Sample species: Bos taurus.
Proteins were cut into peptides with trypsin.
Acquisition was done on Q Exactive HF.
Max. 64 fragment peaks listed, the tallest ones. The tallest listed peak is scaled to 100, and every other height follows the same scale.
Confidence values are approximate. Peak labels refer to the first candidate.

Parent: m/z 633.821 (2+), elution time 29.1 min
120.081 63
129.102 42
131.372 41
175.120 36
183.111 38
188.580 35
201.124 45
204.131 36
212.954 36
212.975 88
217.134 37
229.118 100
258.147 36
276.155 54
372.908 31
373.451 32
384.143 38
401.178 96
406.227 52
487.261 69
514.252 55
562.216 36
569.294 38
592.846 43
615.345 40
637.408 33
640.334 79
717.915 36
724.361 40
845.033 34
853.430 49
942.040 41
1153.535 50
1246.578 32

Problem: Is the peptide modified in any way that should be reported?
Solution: No reportable modification.

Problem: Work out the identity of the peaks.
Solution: y2 +GK (204.131), y4 +TT (406.227), y5 +Y (569.294), y6 +A (640.334), y8 +NV (853.430), y11 +DAN (1153.535), b2 +ID (229.118), y1-H2O (129.102), a2 (201.124)

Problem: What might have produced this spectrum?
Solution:
1. IDANNVAYTTGK	almost certain

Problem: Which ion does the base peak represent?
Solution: The signal at m/z 229.118 corresponds to b2, namely the first 2 residues (ID), charge 1+.

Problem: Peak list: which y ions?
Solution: y2, y4, y5, y6, y8 and y11.